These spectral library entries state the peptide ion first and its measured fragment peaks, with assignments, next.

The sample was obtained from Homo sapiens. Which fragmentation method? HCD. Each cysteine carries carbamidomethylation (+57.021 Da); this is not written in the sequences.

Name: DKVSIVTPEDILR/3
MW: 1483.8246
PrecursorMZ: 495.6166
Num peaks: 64
129.1028 11
158.0925 5 y1-NH3
171.1134 3 int(TP-CO)
173.1289 6 int(SI-CO)
175.1195 30 y1
199.1085 22 int(TP)
199.1813 10 int(IL-CO)
201.1242 13 int(SI)
209.0928 6
226.1192 11 b2-H2O
227.1032 16 b2-NH3
227.1759 7 int(IL)
244.1300 8 b2
271.1769 6 y2-NH3
282.1819 7 int(VSI-H2O)
288.2039 10 y2
300.1929 3 int(VSI)
325.1880 9 b3-H2O
339.2036 3
342.1306 13 int(PED)
343.1987 12 b3
362.7047 4 y6-H2O²⁺
371.7096 50 y6²⁺
401.2883 50 y3
409.2106 11
412.2202 4 b4-H2O
422.2331 3 y7²⁺
426.2364 5
427.2210 5 int(VTPE)
430.2303 4 b4
438.2734 5
441.8038 5
442.2679 4
444.2467 9
455.2150 5 int(PEDI)
456.2838 4
459.8134 8
477.2416 6
477.8247 7
480.2835 3
499.2913 4 y4-NH3
500.3083 3
508.2788 9
515.3202 4 a5
516.3160 71 y4
525.3046 13 b5-H2O
538.2634 4
543.3157 34 b5
614.3900 3 a6
624.3746 9 b6-H2O
626.3550 4
627.3489 12 y5-H2O
628.3442 4
642.3841 19 b6
644.3705 4
645.3588 57 y5
651.3485 7
706.3912 3
725.4111 7
742.4119 100 y6
764.4327 9
799.4313 6
843.4612 10 y7
924.5228 3 y8-H2O
Probability correct: 0.99

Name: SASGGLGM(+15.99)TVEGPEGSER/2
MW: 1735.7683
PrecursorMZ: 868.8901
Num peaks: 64
131.0811 2 a2
159.0760 4 b2
175.1182 10 y1
202.0814 3 int(SGG)
216.0972 3 int(ASG)
227.1380 3
255.0176 15
276.1653 3
277.1151 3
285.1181 4 b4-H2O
287.1700 4
288.0402 12
289.0213 2
304.1609 3 y2
315.1668 3 int(SGGL)
324.1284 3
342.1391 23 b5-H2O
360.1505 11 b5
387.1682 3
391.1922 3 y3
407.5222 4
445.2400 10 a6
448.2145 22 y4
455.2249 16 b6-H2O
473.2348 5 b6
512.2472 10 b7-H2O
530.2596 3 b7
577.2635 3
595.2783 2
613.2901 3 b8-CH4SO
620.2794 2
623.7729 4 y12-H2O²⁺
659.2743 3 b8-H2O
674.3128 26 y6
689.3141 3 y13²⁺
713.3209 3 y7-H2O
731.3304 89 y7
733.3452 3
746.3456 4 y15²⁺
760.3301 3 b9-H2O
780.8569 4 y16-H2O²⁺
789.8516 4 y16²⁺
790.3586 11
813.3971 3
828.3806 8
841.3906 5
842.3782 7
859.4116 3
859.8863 13 precursor-H2O²⁺
860.3727 100 y8
870.5336 12
959.4395 37 y9
961.4522 3
1042.4849 3 y10-H2O
1060.4883 47 y10
1062.5167 3
1143.5172 8
1200.5320 20
1201.5536 11
1202.5425 3
1207.5183 7 y11
1208.5396 3
1248.5541 9
1264.5450 45 y12
Probability correct: 0.99

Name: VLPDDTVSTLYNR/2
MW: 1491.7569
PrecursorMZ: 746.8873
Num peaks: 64
101.0711 8
110.0713 12
120.0810 15
129.1024 9
130.0860 5
136.0756 30 immonium Y
143.1175 4
145.0966 4
147.1125 5
157.1340 17
169.1333 23
171.1125 4
172.0714 12
173.0919 9
173.1279 5 int(TV-CO)
175.1192 17 y1
185.0919 17 int(PD-CO)
185.1648 52 a2
197.1284 15
201.1227 4 int(TV)
213.0868 30 int(PD)
213.1597 15 b2
226.1181 4
230.1138 5
249.1600 15 int(LY-CO)
271.1394 18
277.1537 12 int(LY)
289.1612 10 y2
328.1140 41 int(PDD)
401.1640 4
411.1497 13
428.2135 9
429.1604 30 int(PDDT)
429.2162 9
452.2241 13 y3
482.2261 5
500.2356 9
510.2189 11
511.2418 21
528.2296 19 int(PDDTV)
556.2908 46
565.3091 13 y4
597.2497 4
631.8042 9 y11-H2O²⁺
632.3007 14 y11-NH3²⁺
640.8096 77 y11²⁺
666.3556 20 y5
697.8547 4
711.3512 8
753.3885 100 y6
762.2935 4
852.4578 28 y7
901.3011 4
953.5058 24 y8
1014.5047 10
1021.4845 43
1068.5304 34 y9
1075.5276 4
1111.5715 35
1183.5549 32 y10
1217.5940 12
1280.6138 61 y11
1282.5919 11
1308.5444 8
Probability correct: 0.99

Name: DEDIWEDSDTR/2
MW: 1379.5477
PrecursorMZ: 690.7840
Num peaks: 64
110.0719 3
112.0878 2 immonium R-NH3
120.0816 2
129.1031 17
130.0661 2
130.0867 3
136.0761 8
141.1033 2
147.1132 9
157.0622 2
158.0932 4 y1-NH3
159.0924 10 immonium W
170.0613 2
173.1283 2
175.1201 14 y1
181.0619 15
189.0884 4
199.0721 4
199.1817 7
201.1246 16 int(DI-CO)
215.1400 3
216.1016 2
217.0829 71 a2
217.1038 3
227.0667 3 b2-H2O
227.1765 2
229.1195 2 int(DI)
230.1508 9
235.1189 2
245.0777 56 b2
248.1616 40
262.1508 2
267.1114 2
276.1678 69 y2
282.0731 2
288.1203 2
302.1703 2
312.1576 3
317.2201 2
328.2239 2
330.1670 62
342.0943 12 b3-H2O
360.1053 100 b3
361.2464 12
375.2100 2
415.2577 4
443.2515 9
445.1915 7
474.3304 18
478.2261 17 y4
544.2955 4
593.2529 21 y5
659.2633 3 b5
660.3321 2
672.3985 4
673.3864 2
704.2844 7 y6-H2O
722.2985 34 y6
849.3052 3
908.3787 72 y7
1021.4611 10 y8
1031.8822 2
1062.5247 4
1136.4910 9 y9
Probability correct: 0.99